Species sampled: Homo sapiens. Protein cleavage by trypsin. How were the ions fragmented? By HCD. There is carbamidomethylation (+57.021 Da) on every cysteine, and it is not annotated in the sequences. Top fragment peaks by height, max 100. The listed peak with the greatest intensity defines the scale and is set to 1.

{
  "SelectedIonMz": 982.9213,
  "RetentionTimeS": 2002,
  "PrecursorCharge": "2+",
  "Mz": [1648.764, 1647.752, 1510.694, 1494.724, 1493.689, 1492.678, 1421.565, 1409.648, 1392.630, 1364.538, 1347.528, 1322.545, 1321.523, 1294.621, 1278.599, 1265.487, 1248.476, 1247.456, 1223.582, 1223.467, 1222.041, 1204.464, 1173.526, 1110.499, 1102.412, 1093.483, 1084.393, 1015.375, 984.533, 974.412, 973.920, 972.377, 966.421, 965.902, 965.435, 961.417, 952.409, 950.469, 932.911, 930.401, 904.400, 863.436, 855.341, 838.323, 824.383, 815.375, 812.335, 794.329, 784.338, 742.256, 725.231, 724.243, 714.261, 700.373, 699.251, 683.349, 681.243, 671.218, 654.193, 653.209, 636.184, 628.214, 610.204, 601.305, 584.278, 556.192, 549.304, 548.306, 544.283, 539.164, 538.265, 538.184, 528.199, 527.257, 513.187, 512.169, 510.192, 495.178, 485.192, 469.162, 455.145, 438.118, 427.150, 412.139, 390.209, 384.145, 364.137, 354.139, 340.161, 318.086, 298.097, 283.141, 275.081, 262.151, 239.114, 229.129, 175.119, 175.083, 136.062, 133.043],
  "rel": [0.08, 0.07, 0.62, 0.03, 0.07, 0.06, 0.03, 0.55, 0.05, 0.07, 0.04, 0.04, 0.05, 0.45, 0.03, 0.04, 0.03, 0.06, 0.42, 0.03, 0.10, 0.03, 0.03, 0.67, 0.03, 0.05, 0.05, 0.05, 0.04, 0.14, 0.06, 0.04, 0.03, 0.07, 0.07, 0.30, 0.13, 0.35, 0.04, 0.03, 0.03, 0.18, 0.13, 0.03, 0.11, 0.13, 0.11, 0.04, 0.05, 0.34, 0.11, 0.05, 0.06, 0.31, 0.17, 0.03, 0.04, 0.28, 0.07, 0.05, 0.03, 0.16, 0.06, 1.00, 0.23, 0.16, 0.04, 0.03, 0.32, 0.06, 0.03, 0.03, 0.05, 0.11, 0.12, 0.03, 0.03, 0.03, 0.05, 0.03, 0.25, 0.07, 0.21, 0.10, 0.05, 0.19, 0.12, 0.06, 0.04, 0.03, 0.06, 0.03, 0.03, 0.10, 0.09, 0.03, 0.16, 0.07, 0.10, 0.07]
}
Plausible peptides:
* [Carbamyl]-GGCHTDALCSYVGPGQSR 99%
PTMs: carbamylation on the N-terminus | Elemental formula: C78H121N27O29S2 | Calculated mass: 1963.8265 Da | Precursor mass error: +0.8 ppm | Explained intensity: 72% | Bonds covered: 16 of 17 | Protein match: Stabilin-1 (STAB1, Q9NY15) | Organism: Homo sapiens | Neutral mass: 1963.828 Da | Order not shown by the fragments: P14-G15
Peaks accounted for: 601.305 -> y6; 1110.499 -> y10; 1510.694 -> y14; 1409.648 -> y13; 1294.621 -> y12; 1223.582 -> y11; 950.469 -> y9; 742.256 -> b7; 544.283 -> y5; 700.373 -> y7; 671.218 -> b6; 455.145 -> b4; 584.278 -> y6-NH3; 427.150 -> a4; 863.436 -> y8; 556.192 -> b5; 175.119 -> y1; 974.412 -> precursor-NH3(2+); 815.375 -> y15-H2O(2+); 855.341 -> b8; 824.383 -> y15(2+); 527.257 -> y5-NH3; 262.151 -> y2; 239.114 -> int. HT; 1648.764 -> y15 iso1; 1647.752 -> y15; 133.043 -> immonium C(cam); 1493.689 -> y14-H2O iso1; 1364.538 -> b12; 354.139 -> int. HTD; 714.261 -> a7; 1492.678 -> y14-H2O; 298.097 -> int. CH; 973.920 -> precursor-H2O(2+); 1247.456 -> b11-H2O; 528.199 -> a5; 390.209 -> y3; 1015.375 -> b9; 1084.393 -> b10-H2O; 1392.630 -> y13-NH3; 653.209 -> b6-H2O; 724.243 -> b7-H2O; 932.911 -> y17(2+); 340.161 -> int. GPGQ; 1102.412 -> b10; 683.349 -> y7-NH3; 538.184 -> b5-H2O; 1421.565 -> b13; 318.086 -> b3; 283.141 -> int. PGQ; 904.400 -> y16(2+)